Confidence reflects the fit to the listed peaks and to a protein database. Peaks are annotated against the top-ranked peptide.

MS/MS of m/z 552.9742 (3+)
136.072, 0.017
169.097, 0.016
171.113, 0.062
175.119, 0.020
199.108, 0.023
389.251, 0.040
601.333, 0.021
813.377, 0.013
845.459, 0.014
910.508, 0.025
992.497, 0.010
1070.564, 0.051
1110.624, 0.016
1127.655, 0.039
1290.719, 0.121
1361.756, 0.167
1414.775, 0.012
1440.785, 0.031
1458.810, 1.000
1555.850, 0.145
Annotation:
* 175.119 = y1 +R
* 389.251 = y3 +LT
* 601.333 = y5 +PD
* 1127.655 = y10
* 1290.719 = y11 +Y
* 1361.756 = y12 +A
* 1458.810 = y13 +P
* 1555.850 = y14 +P
* 199.108 = b2 +TP
* 910.508 = y8-NH3
* 1110.624 = y10-NH3
* 171.113 = a2
* 169.097 = internal-PA
Best candidate: TPPAYSLGIRPDLTR, probability 0.99
Formula: C74H121N21O22; Bonds covered: 8 of 14; Observed mass: 1655.901 Da; Residues whose order the peaks leave open: S6-R10, P11-D12, L13-T14

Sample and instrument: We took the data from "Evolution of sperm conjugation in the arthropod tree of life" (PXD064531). Experimental condition: organism: Cuerna striata; material: spermatostyles (pooled from several males); extract: SDS-PAGE gel slice, in-gel tryptic digest; fraction: gel slice 4. Digestion enzyme: trypsin. Run on Orbitrap Fusion Lumos.